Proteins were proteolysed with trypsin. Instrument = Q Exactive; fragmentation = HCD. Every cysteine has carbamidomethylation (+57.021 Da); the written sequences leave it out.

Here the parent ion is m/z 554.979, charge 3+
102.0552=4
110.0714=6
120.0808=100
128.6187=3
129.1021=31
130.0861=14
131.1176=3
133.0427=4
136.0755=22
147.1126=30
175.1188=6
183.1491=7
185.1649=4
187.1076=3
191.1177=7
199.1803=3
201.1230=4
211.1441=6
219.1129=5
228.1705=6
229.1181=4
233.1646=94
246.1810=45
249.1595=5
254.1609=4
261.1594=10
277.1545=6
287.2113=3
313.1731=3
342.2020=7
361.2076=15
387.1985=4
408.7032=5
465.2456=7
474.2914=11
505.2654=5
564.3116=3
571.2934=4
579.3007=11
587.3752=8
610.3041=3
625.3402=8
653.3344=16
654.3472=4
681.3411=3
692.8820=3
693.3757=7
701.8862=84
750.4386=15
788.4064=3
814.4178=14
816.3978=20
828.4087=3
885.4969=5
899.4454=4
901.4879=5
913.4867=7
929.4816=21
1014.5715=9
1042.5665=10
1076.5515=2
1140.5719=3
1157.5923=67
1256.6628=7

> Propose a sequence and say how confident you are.
FIPRENGVYLIDVK (firm)

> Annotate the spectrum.
y1 147.1126; y2 246.1810; y3 361.2076; y4 474.2914; y5 587.3752; y6 750.4386; y12^2 701.8862; b2 261.1594; b7 814.4178; b8 913.4867; b9 1076.5515; y1-18 129.1021; y1-17 130.0861; y2-18 228.1705; y12-18^2 692.8820; y12-17^2 693.3757; b5-18 625.3402; b5-18^2 313.1731; a2 233.1646; a8 885.4969; internal-IP-28 183.1491; internal-ID-28 201.1230; internal-IP 211.1441; internal-ID 229.1181; internal-YL-28 249.1595; internal-PR 254.1609; internal-YL 277.1545; internal-LID 342.2020; internal-YLID 505.2654; internal-PRENGV 653.3344; immonium E 102.0552; immonium F 120.0808; immonium Y 136.0755

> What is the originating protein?
Filamin-A (FLNA, P21333), residues 2392 to 2405.